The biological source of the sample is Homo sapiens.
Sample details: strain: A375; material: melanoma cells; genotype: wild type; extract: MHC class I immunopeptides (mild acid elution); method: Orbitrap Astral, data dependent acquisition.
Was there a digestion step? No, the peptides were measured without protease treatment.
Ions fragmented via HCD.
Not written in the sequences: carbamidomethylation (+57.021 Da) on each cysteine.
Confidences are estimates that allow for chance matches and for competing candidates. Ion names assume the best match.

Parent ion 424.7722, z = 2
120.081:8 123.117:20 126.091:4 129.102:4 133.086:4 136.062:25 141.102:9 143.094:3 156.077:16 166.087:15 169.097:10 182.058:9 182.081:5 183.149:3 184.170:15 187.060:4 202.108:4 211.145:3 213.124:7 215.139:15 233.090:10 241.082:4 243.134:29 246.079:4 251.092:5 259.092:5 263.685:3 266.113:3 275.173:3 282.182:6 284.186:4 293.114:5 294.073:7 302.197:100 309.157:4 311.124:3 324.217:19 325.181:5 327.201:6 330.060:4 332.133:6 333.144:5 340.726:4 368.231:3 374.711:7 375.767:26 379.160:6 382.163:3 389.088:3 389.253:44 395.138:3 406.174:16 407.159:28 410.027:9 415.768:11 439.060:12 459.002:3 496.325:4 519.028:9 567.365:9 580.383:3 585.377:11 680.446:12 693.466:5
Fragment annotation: 156.077: y1 +H, 368.231: y3 +VI, 496.325: y4 +K, 567.365: y5 +A, 284.186: y5^2, 680.446: y6 +L, 340.726: y6^2, 389.253: y7^2 +P, 169.097: b2 +AP, 282.182: b3 +L, 580.383: b6 +AKV, 693.466: b7 +I, 141.102: a2, 415.768: prec-H2O^2
Putative peptide: APLAKVIH
Posterior probability: 99%
Mods: none
Calculated monoisotopic mass: 847.5280 Da
Mass error: +2.2 ppm
Share of listed intensity explained: 21%
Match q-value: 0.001
Stretches of unproven order: none